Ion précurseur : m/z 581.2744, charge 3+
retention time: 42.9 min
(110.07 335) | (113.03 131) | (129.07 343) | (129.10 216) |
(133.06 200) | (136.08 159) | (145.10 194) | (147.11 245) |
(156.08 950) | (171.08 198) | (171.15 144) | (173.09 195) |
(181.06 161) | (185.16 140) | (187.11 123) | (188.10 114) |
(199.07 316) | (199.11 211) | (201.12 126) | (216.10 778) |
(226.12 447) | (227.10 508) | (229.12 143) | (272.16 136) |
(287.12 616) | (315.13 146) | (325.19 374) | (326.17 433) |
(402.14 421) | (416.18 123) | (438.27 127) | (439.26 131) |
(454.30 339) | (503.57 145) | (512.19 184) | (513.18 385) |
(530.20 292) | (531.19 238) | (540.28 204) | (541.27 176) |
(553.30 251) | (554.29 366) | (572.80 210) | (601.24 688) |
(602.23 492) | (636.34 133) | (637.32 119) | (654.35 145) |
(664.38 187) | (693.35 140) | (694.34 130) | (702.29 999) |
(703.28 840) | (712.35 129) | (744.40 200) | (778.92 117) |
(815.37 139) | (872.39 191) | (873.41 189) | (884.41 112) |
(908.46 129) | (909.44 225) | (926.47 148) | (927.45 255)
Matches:
* TNPQ[Deamidated]VLDTGLTAQDMH | 95%
PTMs: deamidation on Q4
Elemental formula: C72H116N20O28S
Calculated mass: 1740.7989 Da
Mass error: +1.4 ppm
Matched intensity: 56%
Protein: Low density lipoprotein receptor adapter protein 1 (LDLRAP1, Q5SW96)
Measured neutral mass: 1740.801 Da
Residues whose order the peaks leave open: T1-N2, P3-V5, D7-T8
Peak annotations:
702.29	y6+
156.08	y1+
216.10	b2+
601.24	y5+
287.12	y2+
227.10	int(PQ[Deamidated])
326.17	int(PQ[Deamidated]V)
402.14	y3+
513.18	y4-NH3+
110.07	H immonium
199.07	b2-NH3+
530.20	y4+
927.45	b9+
909.44	b9-H2O+
199.11	int(PQ[Deamidated]-CO)
173.09	int(TA)
145.10	int(TA-CO)
872.39	y8+
512.19	y4-H2O+
541.27	b5+
315.13	int(AQD)
654.35	b6+
229.12	int(Q[Deamidated]V)
815.37	y7+
272.16	int(TGL)
636.34	b6-H2O+
439.26	int(PQ[Deamidated]VL)
201.12	int(Q[Deamidated]V-CO)
416.18	int(TAQD)
637.32	b6-NH3+
188.10	a2+

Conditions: This sample is of Homo sapiens origin. Peptide fragmentation: HCD.